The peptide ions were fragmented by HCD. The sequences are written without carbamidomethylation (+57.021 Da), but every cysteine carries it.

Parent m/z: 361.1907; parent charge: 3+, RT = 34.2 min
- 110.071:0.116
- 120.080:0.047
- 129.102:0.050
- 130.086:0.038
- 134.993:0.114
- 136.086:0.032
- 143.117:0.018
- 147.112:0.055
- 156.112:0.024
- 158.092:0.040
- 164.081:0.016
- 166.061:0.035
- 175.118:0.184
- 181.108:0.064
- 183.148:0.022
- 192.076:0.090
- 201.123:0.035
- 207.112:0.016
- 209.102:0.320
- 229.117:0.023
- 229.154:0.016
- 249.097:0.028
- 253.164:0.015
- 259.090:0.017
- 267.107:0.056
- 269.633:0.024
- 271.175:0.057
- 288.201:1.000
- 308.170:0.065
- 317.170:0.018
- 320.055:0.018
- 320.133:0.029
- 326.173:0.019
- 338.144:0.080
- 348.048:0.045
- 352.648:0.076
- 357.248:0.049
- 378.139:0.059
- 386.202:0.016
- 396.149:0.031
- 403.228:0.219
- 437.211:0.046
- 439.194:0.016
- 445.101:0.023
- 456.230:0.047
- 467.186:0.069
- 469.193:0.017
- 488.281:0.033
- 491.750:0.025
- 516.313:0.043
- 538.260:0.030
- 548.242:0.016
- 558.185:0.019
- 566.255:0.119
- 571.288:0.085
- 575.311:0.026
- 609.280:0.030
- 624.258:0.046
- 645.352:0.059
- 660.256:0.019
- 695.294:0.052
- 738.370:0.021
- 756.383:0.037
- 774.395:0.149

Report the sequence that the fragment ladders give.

Charge 3+ and m/z 361.1907 put the neutral mass of the precursor at 1080.550 Da.

y-ion ladder, read starting at the C-terminus, from H2O plus a proton (19.018):
y1 175.118: +156.100 = R
y2 288.201: +113.083 = L/I
y3 403.228: +115.027 = D
y4 516.313: +113.085 = L/I
y5 645.352: +129.039 = E
y6 774.395: +129.043 = E
From the end of the y ladder to the whole peptide (MH+): 307.16 = a gap of unknown composition

The b series goes from the N-terminus, and its starting value is a proton (1.007):
b? 308.170: +307.163 = a gap of unknown composition
b? 437.211: +129.041 = E
b? 566.255: +129.044 = E

Result: (307.163 Da)EELDLR, incomplete where a mass is shown. L stands for leucine or isoleucine, which have the same mass.

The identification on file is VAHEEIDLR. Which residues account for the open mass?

The gap of 307.163 is VAH, calculated 307.164.
The peptide's calculated mass is 1080.556 Da.

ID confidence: 0.99
What each peak is: imm(H) (110.071), a2 (143.117), y1-NH3 (158.092), y1 (175.118), internal AH-CO (181.108), internal ID-CO (201.123), internal AH (209.102), internal ID (229.117), internal HE-H2O (249.097), internal EE (259.090), internal HE (267.107), y2-NH3 (271.175), y2 (288.201), b3 (308.170), internal AHE-H2O (320.133), internal AHE (338.144), internal HEE-H2O (378.139), y3-NH3 (386.202), internal HEE (396.149), y3 (403.228), b4 (437.211), y7 2+ (456.230), internal AHEE (467.186), y8 2+ (491.750), y4 (516.313), a5 (538.260), b5-H2O (548.242), b5 (566.255), y5 (645.352), y6-H2O (756.383), y6 (774.395)